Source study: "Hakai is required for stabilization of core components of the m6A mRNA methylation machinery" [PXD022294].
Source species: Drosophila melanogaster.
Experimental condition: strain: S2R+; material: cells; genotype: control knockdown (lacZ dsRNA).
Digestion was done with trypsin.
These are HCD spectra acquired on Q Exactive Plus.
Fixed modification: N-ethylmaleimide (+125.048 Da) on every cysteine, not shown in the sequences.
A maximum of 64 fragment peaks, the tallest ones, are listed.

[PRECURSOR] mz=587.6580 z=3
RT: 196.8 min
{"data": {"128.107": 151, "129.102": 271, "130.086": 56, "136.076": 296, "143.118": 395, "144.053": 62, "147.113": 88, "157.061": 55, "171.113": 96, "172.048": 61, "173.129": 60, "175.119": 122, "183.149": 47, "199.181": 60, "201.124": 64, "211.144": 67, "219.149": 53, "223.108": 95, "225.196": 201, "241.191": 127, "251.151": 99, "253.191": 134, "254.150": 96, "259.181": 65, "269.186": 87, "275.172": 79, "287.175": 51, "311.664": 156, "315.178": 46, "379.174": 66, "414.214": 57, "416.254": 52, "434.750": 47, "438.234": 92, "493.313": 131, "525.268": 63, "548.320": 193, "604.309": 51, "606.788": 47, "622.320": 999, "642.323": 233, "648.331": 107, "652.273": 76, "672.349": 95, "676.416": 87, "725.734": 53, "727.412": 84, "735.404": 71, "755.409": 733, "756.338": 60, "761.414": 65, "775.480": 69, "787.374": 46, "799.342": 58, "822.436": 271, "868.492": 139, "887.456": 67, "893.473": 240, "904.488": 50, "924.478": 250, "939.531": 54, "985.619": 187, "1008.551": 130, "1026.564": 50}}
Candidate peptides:
1. LHYLDIIASLPSYGAK (99%)
Formula: C83H129N19O23; Mass error: +0.7 ppm; Explained intensity: 55%; Backbone bonds with an ion: 12 of 15; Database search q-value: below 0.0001; Order taken from the database: L1-H2, L4-D5, G14-A15
Annotated peaks:
y1-H2O+ 129.102
y1-NH3+ 130.086
imm(Y) 136.076
y1+ 147.113
internal LP-CO 183.149
y2-NH3+ 201.124
internal LP 211.144
b2+ 251.151
y3+ 275.172
y6++ 311.664
b3+ 414.214
b7++ 434.750
y4+ 438.234
y5+ 525.268
y6-H2O+ 604.309
y6+ 622.320
b5+ 642.323
a6+ 727.412
y7+ 735.404
b6+ 755.409
y8+ 822.436
b7+ 868.492
y9+ 893.473
b8+ 939.531
b9-H2O+ 1008.551
b9+ 1026.564